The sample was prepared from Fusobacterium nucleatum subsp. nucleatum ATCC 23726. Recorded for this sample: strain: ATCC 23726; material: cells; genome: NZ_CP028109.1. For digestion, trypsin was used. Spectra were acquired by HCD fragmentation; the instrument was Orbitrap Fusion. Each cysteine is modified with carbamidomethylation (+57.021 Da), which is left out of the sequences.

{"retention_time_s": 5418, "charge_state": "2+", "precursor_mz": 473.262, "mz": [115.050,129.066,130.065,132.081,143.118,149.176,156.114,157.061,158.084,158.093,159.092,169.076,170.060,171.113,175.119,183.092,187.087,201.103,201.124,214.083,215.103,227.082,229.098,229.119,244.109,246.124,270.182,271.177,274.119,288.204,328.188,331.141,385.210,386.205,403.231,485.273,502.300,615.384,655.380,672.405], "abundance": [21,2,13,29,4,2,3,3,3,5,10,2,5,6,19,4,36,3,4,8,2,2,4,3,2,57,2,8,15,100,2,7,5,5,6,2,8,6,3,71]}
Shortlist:
#1 SWGLVDLR	0.99
Mods: none
Elemental formula: C43H68N12O12
Share of listed intensity explained: 72%
From protein: Outer membrane autotransporter barrel domain protein (HMPREF0397_0489, D5RBA4)
Position in protein: 197-204
Species: Fusobacterium nucleatum
Measured neutral mass: 944.509 Da
Residues the ladder does not order: S1-W2
Assigned peaks: y2 = 288.204, y6 = 672.405, a2 = 246.124, y1 = 175.119, b2 = 274.119, imm. W = 159.092, y2-NH3 = 271.177, y4 = 502.300, b3 = 331.141, y5 = 615.384, y3 = 403.231, int GL = 171.113, y1-NH3 = 158.093, y3-NH3 = 386.205, int GLVD = 385.210, int GL-CO = 143.118, int DL-CO = 201.124, int DL = 229.119, y6-NH3 = 655.380, int GLV = 270.182, y4-NH3 = 485.273, int WG = 244.109, int LVD = 328.188, int VD = 215.103